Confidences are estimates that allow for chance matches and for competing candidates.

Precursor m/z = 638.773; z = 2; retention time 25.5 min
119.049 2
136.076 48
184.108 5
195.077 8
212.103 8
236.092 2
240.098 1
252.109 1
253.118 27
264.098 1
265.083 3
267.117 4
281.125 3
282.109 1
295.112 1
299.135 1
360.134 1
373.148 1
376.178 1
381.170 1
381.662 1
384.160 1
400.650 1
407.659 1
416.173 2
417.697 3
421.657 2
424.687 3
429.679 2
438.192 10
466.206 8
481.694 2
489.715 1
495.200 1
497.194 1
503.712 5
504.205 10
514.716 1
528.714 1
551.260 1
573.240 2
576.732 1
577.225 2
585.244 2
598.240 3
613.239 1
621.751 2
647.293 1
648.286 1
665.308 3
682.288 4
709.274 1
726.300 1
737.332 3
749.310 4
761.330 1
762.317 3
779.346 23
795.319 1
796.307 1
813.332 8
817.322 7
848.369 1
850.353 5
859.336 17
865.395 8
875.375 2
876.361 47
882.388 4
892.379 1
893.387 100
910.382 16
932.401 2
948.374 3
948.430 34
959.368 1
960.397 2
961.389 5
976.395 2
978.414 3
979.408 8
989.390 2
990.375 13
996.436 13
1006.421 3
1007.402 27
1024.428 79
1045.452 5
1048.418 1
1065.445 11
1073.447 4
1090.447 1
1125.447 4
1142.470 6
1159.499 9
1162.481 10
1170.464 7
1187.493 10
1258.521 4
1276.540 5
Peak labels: 893.387 b(8); 1024.428 b(9); 136.076 imm Y; 876.361 b(8)-NH3; 253.118 y(2); 1007.402 b(9)-NH3; 779.346 b(7); 996.436 a(9); 1065.445 y(9); 438.192 b(8)-H2O^2; 504.205 b(9)-NH3^2; 1187.493 b(10); 1159.499 a(10); 865.395 a(8); 212.103 b(2); 195.077 b(2)-NH3; 1170.464 b(10)-NH3; 850.353 y(7); 503.712 b(9)-H2O^2; 184.108 a(2); 1276.540 precursor; 961.389 y(8)-NH3; 749.310 y(6); 267.117 internal MY-CO; 978.414 y(8); 762.317 b(7)-NH3; 1006.421 b(9)-H2O; 281.125 b(3)-H2O; 665.308 b(6); 875.375 b(8)-H2O; 585.244 b(10)-H2O^2; 573.240 y(10)-NH3^2; 960.397 y(8)-H2O; 295.112 internal MY; 497.194 internal HNNM; 381.662 b(7)-NH3^2; 1048.418 y(9)-NH3; 647.293 b(6)-H2O; 489.715 y(8)^2; 360.134 internal NNM; 384.160 y(3); 299.135 b(3); 551.260 internal PSQTH; 282.109 b(3)-NH3; 381.170 b(7)-H2O^2; 252.109 internal HN; 761.330 b(7)-H2O
Top hit: NPSQTHNNMYA [99%]
Mods: none
Formula: C52H77N17O19S
Matched intensity: 71%
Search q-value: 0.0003
Protein: Protein transport protein Sec23A (SEC23A, Q15436)
Protein positions: 723-733
Species: Homo sapiens
Residues whose order the peaks leave open: N1-P2

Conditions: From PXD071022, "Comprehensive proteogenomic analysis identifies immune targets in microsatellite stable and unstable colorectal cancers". The sample originates from Homo sapiens. Recorded for this sample: material: primary tumor tissue (colon); clinical group: colorectal adenocarcinoma; extract: HLA class I peptides (W6/32 immunoprecipitation). The peptides were not produced by a protease digestion step. These spectra were measured on Orbitrap Ascend.